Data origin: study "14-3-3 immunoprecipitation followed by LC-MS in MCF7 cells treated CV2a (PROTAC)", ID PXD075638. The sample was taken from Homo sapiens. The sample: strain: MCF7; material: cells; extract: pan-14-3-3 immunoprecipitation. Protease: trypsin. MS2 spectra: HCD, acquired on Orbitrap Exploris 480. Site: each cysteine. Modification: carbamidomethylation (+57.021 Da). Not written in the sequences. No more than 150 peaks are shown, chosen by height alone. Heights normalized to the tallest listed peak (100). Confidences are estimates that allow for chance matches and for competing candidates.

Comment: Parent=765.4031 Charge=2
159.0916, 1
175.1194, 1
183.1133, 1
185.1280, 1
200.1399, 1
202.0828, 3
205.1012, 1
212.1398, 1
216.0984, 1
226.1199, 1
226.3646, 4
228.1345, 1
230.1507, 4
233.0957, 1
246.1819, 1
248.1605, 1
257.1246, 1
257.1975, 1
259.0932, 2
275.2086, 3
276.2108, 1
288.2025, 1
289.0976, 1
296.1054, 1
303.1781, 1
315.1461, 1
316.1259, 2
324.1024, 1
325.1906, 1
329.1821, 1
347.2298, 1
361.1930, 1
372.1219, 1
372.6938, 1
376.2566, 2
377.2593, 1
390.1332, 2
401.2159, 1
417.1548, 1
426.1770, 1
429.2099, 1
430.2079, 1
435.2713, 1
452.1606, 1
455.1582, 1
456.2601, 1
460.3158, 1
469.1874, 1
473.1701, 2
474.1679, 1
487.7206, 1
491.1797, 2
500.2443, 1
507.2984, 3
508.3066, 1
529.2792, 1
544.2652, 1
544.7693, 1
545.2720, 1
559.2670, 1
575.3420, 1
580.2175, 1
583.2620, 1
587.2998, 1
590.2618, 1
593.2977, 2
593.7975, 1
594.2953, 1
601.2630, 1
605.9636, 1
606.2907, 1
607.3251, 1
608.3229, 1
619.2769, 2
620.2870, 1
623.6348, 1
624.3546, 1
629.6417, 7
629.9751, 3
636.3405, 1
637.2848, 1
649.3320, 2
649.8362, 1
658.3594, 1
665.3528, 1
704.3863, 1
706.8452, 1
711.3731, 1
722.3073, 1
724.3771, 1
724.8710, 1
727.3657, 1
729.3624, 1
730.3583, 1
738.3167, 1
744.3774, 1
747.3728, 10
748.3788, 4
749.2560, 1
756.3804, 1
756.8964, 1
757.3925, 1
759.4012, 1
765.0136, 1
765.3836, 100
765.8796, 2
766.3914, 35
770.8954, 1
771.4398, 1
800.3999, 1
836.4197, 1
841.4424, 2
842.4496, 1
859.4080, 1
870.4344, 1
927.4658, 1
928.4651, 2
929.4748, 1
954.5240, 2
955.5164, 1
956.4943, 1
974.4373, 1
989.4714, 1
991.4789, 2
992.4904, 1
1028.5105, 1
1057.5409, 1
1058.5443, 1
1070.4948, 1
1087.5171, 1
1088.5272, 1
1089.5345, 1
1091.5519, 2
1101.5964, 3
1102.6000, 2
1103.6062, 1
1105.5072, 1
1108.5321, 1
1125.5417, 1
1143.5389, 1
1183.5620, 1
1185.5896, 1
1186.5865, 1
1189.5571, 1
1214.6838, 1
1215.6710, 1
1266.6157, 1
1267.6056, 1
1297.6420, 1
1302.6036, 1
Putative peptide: SNNIFLHEDLTVK 99%
Theoretical neutral mass: 1528.7886 Da; Share of listed intensity explained: 8%; Bonds covered: 10 of 12; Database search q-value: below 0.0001; From protein: Serine/threonine-protein kinase B-raf (BRAF, P15056); Residues the ladder does not order: S1-N2, V12-K13
Assignments:
b2 202.0828
y2 246.1819
b3 316.1259
y3 347.2298
a4 401.2159
b4 429.2099
y4 460.3158
y5 575.3420
y6 704.3863
precursor-NH3 2+ 756.8964
precursor-NH3 2+ isotope 757.3925
y7 841.4424
y7 isotope 842.4496
y8 954.5240
b9 1070.4948
y9 1101.5964
y9 isotope 1102.6000
y9 2nd isotope 1103.6062
y10 1214.6838
b11-H2O 1266.6157